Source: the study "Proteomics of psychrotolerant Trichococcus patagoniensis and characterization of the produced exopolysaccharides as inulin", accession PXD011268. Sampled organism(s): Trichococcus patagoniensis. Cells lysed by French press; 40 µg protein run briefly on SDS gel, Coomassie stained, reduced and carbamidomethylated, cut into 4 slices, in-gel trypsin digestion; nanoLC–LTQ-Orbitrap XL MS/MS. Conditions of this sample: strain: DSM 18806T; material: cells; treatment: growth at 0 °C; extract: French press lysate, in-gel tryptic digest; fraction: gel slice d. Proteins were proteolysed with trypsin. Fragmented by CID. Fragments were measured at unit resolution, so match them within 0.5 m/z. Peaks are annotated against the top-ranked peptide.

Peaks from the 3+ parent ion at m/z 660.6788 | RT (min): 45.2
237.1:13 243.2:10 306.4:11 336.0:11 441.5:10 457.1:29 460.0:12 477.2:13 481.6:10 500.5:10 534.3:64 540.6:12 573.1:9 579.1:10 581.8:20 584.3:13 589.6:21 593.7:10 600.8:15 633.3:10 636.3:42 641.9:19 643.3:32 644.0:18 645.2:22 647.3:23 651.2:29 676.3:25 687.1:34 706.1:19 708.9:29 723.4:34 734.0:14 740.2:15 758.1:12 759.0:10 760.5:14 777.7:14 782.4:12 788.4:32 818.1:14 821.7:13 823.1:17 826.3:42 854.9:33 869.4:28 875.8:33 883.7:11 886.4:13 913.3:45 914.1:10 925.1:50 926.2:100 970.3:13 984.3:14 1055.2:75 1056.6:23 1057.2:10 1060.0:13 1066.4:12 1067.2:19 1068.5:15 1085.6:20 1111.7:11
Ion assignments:
ion	m/z
y(6)	676.3
y(7) +F	823.1
y(8) +F	970.3
y(9) +P	1067.2
y(9)++	534.3
y(11)++ +PE	647.3
b(4)	460.0
b(6) +NL	687.1
b(8) +PE	913.3
b(8)++	457.1
b(10)++ +PF	579.1
b(14)++	826.3
b(15)++ +G	854.9
b(8) M+1	914.1
Leading candidate: M(ox)KAINLPEPFFFEAGPR [firm]
Modifications: oxidation on M1
Formula: C93H138N22O24S
Theoretical neutral mass: 1978.9975 Da
Precursor error: +8.6 ppm
Bond coverage: 8 of 16
Source protein: Carboxylesterase (C8U37_105170, A0A2T5IN70)
Location: 1-17
Order not shown by the fragments: M1-I4, N5-L6, P7-E8, F12-A14, P16-R17